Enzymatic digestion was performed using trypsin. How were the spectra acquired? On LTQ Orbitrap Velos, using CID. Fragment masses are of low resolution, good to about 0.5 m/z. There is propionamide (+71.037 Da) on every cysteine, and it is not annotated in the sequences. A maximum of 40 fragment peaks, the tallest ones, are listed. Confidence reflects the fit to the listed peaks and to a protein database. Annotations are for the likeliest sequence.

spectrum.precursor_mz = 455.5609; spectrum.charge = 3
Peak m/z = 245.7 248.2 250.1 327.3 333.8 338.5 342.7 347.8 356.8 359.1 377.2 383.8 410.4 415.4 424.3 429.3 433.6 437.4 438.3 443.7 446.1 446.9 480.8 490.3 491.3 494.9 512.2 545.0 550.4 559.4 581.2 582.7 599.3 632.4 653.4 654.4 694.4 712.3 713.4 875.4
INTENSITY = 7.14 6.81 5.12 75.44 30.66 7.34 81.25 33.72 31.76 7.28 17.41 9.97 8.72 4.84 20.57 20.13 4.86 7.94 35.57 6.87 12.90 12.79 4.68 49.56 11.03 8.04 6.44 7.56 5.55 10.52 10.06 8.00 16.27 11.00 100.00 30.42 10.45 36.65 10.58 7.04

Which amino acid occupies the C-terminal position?
Lysine, K.

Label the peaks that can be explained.
y2: 248.2
y3: 377.2
y4: 490.3
y4++: 245.7
y5: 653.4
y5++: 327.3
y6++: 383.8
y11++: 632.4
b5: 512.2
b6: 599.3
b7: 712.3
b7++: 356.8
b8: 875.4
b8++: 438.3
b9++: 494.9
b10++: 559.4
y3-H2O: 359.1
b6-H2O: 581.2
b7-H2O: 694.4
b7-H2O++: 347.8
b8-H2O++: 429.3
b10-H2O++: 550.4
y4 13C: 491.3
y5 13C: 654.4
b7 13C: 713.4

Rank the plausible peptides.
TGHSESIYIETK [near certain]

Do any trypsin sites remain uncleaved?
None.